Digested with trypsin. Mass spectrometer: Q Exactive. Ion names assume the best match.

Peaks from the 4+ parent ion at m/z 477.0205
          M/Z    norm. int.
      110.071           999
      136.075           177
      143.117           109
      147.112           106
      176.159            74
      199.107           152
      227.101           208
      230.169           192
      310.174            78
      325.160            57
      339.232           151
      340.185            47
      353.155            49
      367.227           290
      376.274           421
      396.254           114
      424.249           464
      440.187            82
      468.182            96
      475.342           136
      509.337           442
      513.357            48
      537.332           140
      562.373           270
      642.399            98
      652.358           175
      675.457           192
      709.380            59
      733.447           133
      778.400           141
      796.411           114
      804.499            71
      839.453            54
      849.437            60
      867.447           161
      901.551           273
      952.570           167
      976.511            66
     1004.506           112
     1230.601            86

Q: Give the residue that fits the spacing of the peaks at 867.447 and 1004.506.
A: The step is 137.059; histidine (H) has residue mass 137.059 and matches it.

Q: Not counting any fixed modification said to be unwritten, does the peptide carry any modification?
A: Yes. Modification entry: a TMT 6/10/11-plex tag on the N-terminus, deamidation on N4 and a TMT 6/10/11-plex tag on K14.

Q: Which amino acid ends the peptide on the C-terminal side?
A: The residue is lysine (K).

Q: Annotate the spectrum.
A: imm. H at 110.071, PE-CO internal at 199.107, PE internal at 227.101, whole tag at 230.169, a1 at 339.232, PEL internal at 340.185, GSAH internal at 353.155, b1 at 367.227, y1 at 376.274, a2 at 396.254, b2 at 424.249, y2 at 475.342, a3 at 509.337, b3 at 537.332, y3 at 562.373, b4 at 652.358, y4 at 675.457, b5 at 709.380, b6-H2O at 778.400, b6 at 796.411, y5 at 804.499, a7 at 839.453, b7-H2O at 849.437, b7 at 867.447, y6 at 901.551, a8 at 976.511, b8 at 1004.506, b10 at 1230.601

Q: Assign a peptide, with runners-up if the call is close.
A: (tmt)-HGIN(deam)GSAHPELSVK(tmt)
Posterior probability: 0.99

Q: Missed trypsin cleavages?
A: Zero missed sites.

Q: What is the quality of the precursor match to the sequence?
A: Calculated m/z 477.0203 implies an error of +0.4 ppm.

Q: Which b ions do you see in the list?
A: b1, b2, b3, b4, b5, b6, b7, b8 and b10.

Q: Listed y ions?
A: y1, y2, y3, y4, y5 and y6.